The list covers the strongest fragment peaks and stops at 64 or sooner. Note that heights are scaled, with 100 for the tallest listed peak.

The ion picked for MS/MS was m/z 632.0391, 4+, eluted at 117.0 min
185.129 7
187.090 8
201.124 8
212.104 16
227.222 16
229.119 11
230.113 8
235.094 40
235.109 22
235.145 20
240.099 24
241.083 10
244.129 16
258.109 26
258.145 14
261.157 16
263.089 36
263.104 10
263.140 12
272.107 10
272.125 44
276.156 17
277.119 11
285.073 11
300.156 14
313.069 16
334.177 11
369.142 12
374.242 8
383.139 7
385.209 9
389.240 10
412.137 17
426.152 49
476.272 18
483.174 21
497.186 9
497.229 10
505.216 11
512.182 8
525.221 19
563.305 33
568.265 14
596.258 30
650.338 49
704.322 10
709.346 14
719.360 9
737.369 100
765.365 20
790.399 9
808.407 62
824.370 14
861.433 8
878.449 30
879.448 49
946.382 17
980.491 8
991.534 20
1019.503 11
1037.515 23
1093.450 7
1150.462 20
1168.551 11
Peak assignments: 185.129: internal AL, 201.124: internal SL, 212.104: internal GTA-H2O, 229.119: internal LD, 230.113: internal GTA, 235.094: a_2, 235.109: internal DF-CO, 235.145: internal YV-CO, 240.099: internal EQ-H2O, 244.129: internal TAA, 258.109: internal EQ, 258.145: y_2-H2O, 263.089: b_2, 263.104: internal DF, 263.140: internal YV, 276.156: y_2, 277.119: internal FE, 285.073: internal C[+45.9877]Y-CO, 300.156: internal ALD, 313.069: internal C[+45.9877]Y, 334.177: internal YVA, 389.240: y_3, 412.137: internal C[+45.9877]YV, 426.152: b_3, 476.272: y_4, 483.174: internal C[+45.9877]YVA, 497.229: a_4, 525.221: b_4, 563.305: y_5, 568.265: a_5, 596.258: b_5, 650.338: y_6, 704.322: y_14-H2O++, 709.346: b_6, 719.360: y_7-H2O, 737.369: y_7, 790.399: y_8-H2O, 808.407: y_8, 824.370: b_7, 861.433: y_9-H2O, 879.448: y_9, 980.491: y_10, 1019.503: y_11-H2O, 1037.515: y_11, 1168.551: y_12
Leading candidate: LC[+45.9877]YVALDFEQEMGTAASSSSLEK (good, 90%)
Measured neutral mass: 2524.127 Da

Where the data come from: The analysed material came from Danio rerio. The peptides come from proteins digested with trypsin. Spectra were acquired by HCD fragmentation.